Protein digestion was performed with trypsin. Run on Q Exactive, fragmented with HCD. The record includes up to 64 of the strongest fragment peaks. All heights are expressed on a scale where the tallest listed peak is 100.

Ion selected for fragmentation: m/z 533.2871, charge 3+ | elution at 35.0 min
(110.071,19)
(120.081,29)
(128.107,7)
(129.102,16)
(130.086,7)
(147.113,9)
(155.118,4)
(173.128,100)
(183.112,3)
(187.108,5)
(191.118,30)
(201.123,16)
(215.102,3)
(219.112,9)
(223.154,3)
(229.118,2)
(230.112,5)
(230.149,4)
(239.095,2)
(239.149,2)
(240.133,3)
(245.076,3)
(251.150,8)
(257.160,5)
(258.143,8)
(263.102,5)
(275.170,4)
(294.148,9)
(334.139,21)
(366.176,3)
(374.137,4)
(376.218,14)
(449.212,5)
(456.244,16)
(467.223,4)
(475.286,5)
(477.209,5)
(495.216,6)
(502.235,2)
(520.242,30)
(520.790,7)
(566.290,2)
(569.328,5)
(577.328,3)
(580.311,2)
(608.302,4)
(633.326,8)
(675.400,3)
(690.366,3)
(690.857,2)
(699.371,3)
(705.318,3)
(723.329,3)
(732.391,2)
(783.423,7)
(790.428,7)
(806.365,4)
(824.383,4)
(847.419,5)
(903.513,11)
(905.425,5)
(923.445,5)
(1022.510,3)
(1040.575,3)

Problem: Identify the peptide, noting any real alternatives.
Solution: TVEDLHLDTVVTQK
Confidence: confident, 99%

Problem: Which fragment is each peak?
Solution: 173.128 -> a2, 110.071 -> Imm-H, 201.123 -> b2, 129.102 -> y1-H2O, 376.218 -> y3, 903.513 -> y8, 147.113 -> y1, 258.143 -> y2-NH3, 251.150 -> int(LH), 520.790 -> y9++, 130.086 -> y1-NH3, 790.428 -> y7, 495.216 -> int(EDLH), 230.112 -> int(TQ), 475.286 -> y4, 923.445 -> b8, 257.160 -> y2-H2O, 275.170 -> y2, 467.223 -> int(HLDT), 690.366 -> y12-H2O++, 699.371 -> y12++, 577.328 -> y10++, 366.176 -> int(DLH), 183.112 -> b2-H2O, 245.076 -> int(ED), 223.154 -> int(LH-CO), 1040.575 -> y9, 675.400 -> y6, 229.118 -> int(VE), 690.857 -> y12-NH3++

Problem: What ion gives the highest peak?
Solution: That's a2 at m/z 173.128, in other words the first 2 residues (TV), charge 1+, minus CO.

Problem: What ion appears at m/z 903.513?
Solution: You are looking at y8 at m/z 903.513, which corresponds to the last 8 residues (LDTVVTQK), charge 1+.

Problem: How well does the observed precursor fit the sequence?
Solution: The expected m/z is 533.2859, making the error +2.2 ppm.

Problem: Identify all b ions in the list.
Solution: b2 and b8.